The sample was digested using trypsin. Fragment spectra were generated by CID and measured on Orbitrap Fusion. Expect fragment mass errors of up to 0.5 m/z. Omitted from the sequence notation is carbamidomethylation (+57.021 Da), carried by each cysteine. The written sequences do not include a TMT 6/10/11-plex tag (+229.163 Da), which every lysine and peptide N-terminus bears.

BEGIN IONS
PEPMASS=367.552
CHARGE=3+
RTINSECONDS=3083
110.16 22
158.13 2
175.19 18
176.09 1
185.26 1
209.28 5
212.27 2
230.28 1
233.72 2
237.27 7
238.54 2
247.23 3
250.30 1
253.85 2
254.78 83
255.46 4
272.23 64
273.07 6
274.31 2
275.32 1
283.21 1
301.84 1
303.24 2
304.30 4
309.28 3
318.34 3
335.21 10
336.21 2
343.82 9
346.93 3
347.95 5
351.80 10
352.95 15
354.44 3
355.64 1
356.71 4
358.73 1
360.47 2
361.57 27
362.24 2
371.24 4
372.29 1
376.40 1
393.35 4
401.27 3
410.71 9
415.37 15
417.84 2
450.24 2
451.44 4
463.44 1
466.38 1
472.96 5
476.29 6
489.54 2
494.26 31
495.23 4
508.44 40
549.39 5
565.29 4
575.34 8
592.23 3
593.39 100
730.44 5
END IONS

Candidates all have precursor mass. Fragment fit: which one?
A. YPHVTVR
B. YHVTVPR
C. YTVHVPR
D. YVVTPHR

Answer: C
b and y ions matched: 6 for A, 8 for B, 13 for C and 5 for D.

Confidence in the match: 99%
Peak identities: b3 593.39, y4++ 254.78, y2 272.23, y4 508.44, b2 494.26, precursor-H2O+++ 361.57, imm H 110.16, y1 175.19, b5++ 415.37, b3-H2O 575.34, b2-H2O 476.29, b4 730.44, y5++ 304.30, b2 isotope 495.23, y3 371.24, b1 393.35, y1-NH3 158.13, y3 isotope 372.29